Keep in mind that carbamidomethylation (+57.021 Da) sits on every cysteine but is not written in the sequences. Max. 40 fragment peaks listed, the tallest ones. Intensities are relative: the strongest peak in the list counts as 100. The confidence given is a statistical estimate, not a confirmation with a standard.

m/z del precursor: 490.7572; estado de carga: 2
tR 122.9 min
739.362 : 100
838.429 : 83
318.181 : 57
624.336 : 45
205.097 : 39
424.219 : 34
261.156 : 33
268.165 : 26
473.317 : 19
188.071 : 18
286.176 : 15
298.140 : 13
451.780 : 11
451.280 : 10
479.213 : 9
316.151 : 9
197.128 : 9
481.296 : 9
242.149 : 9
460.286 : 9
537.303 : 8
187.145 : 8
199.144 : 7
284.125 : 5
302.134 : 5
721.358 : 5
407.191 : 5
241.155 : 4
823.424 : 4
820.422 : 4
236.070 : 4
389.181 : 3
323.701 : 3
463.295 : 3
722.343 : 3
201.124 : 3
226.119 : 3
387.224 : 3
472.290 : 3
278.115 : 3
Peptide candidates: {"(carb)-VVDSLYNK": "99%"}
Mods: carbamylation on the N-terminus
Formula: C43H69N11O15
Calculated mass: 979.4975 Da
Matched intensity: 58%
Bonds covered: 6 of 7
Precursor neutral mass: 979.500 Da
Order taken from the database: N7-K8
What each peak is:
y2 +NK	261.16
y3 +Y	424.22
y4 +L	537.30
y5 +S	624.34
y6 +D	739.36
y7 +V	838.43
b2 +(carb)-VV	242.15
y3-NH3	407.19
y6-H2O	721.36
y7-H2O	820.42
internal SL	201.12
internal YN	278.12
internal VDS-H2O	284.13
internal DSL-H2O	298.14
internal VDS	302.13
internal DSL	316.15
internal DSLY	479.21

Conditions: The biological material was derived from Homo sapiens. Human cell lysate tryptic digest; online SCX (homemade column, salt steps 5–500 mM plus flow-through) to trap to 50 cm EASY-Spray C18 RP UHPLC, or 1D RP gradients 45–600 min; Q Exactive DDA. The sample: run type: fraction series; material: cell lysate tryptic digest; method: 2D SCX-RP UHPLC-MS/MS, long gradients; fraction: SCX flow-through. The peptides result from digestion with trypsin. How were the ions fragmented? By HCD.